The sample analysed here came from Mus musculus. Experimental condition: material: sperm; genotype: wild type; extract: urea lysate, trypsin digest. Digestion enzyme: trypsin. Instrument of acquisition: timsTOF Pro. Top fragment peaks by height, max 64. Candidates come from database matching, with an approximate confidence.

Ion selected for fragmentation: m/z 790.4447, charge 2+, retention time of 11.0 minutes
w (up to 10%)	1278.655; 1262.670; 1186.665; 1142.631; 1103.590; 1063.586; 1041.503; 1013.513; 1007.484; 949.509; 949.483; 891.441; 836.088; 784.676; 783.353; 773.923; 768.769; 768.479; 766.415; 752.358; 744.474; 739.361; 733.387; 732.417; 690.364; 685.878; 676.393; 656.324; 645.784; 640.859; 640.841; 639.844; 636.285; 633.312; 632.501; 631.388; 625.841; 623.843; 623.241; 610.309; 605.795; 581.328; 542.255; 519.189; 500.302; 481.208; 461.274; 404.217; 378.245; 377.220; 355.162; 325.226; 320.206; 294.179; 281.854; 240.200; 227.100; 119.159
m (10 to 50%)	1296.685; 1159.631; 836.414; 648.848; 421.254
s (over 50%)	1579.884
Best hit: [+57.0215]-LLHPIIPEQSTFK
Assignment confidence: 0.65
Neutral mass: 1578.875 Da
Marked peaks: [(1579.884, "p"), (1159.631, "y10"), (836.414, "y7"), (648.848, "y11 2+"), (1296.685, "y11"), (421.254, "b3"), (631.388, "b5"), (744.474, "b6"), (639.844, "y11-H2O 2+"), (949.509, "y8"), (500.302, "b4-H2O"), (1278.655, "y11-H2O"), (377.220, "y3-H2O"), (355.162, "int. PEQ"), (227.100, "int. PE"), (739.361, "y6"), (294.179, "y2"), (610.309, "y5")]